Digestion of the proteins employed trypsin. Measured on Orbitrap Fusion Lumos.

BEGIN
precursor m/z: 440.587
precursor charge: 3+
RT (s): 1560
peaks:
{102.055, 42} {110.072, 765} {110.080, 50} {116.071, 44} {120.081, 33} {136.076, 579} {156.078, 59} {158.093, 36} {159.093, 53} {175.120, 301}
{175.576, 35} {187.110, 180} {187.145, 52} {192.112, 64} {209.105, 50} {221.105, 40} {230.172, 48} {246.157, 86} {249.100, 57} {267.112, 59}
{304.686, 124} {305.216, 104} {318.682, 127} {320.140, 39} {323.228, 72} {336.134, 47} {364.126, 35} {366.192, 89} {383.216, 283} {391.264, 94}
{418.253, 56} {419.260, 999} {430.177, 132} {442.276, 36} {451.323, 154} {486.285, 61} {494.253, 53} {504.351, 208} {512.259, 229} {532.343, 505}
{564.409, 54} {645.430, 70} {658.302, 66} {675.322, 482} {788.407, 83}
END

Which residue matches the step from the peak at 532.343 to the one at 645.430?
The gap equals 113.087 and corresponds to leucine or isoleucine (L/I), which has a residue mass of 113.084.

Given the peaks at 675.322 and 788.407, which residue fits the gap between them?
Here the gap is 113.085, a match for leucine or isoleucine (L/I) with its residue mass of 113.084.

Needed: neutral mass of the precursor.
(m/z − 1.00728) × 3 = 1318.739 Da.

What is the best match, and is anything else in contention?
[TMTpro]-NLLYEHAR - 0.99

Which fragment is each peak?
175.12  y1
246.16  y2
383.22  y3
192.11  y3^2
512.26  y4
675.32  y5
788.41  y6
419.26  b1
532.34  b2
645.43  b3
158.09  y1-NH3
366.19  y3-NH3
494.25  y4-H2O
658.30  y5-NH3
391.26  a1
504.35  a2
209.11  HA internal
249.10  EH-H2O internal
267.11  EH internal
430.18  YEH internal
102.06  immonium E
110.07  immonium H
136.08  immonium Y
305.22  intact tag

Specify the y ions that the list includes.
y1, y2, y3, y4, y5 and y6.

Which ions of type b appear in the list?
b1, b2 and b3.

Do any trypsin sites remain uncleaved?
Missed cleavages: none.

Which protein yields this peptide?
Serine--tRNA ligase, mitochondrial (Sars2, Q9JJL8), residues 42 to 49.